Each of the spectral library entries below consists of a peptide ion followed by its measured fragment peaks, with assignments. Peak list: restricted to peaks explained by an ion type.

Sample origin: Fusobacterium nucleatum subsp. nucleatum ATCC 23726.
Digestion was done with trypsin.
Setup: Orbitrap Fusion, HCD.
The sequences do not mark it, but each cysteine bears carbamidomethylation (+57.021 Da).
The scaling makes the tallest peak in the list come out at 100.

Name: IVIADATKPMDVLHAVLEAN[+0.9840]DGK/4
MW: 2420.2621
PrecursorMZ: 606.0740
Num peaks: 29
185.1650 100 a2
186.1240 6 y2-H2O
204.1345 48 y2
213.1600 47 b2
258.1089 6 int ADA
284.1973 5 int VIA
300.1559 17 int IAD
319.1616 37 y3
344.1280 13 int PMD
359.1567 8 int ADAT
371.1929 5 int IADA
421.2563 6 int VLHA
434.1885 28 y4
443.1964 12 int PMDV
505.2258 29 y5
527.7624 12 y10^2
556.2800 10 int PMDVL
616.2583 7 y6-H2O
634.2683 12 y6
693.3394 9 int PMDVLH
699.3484 5 y20^3
747.3527 23 y7
805.3980 22 y15^2
846.4200 23 y8
917.4573 26 y9
1054.5144 17 y10
1155.6052 13 b11
1167.5967 5 y11
1609.7842 9 y15
Certainty: near certain, 99%

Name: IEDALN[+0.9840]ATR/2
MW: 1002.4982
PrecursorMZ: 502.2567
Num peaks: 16
102.0551 10 imm. E
158.0928 10 y1-NH3
175.1193 66 y1
215.1395 78 a2
243.1346 28 b2
259.1409 8 y2-NH3
316.1149 7 int EDA
347.2046 100 y3
358.1621 19 b3
445.2056 12 y4-NH3
462.2321 64 y4
575.3165 24 y5
646.3539 35 y6
761.3807 54 y7
872.4131 8 y8-H2O
890.4232 24 y8
Certainty: near certain, 99%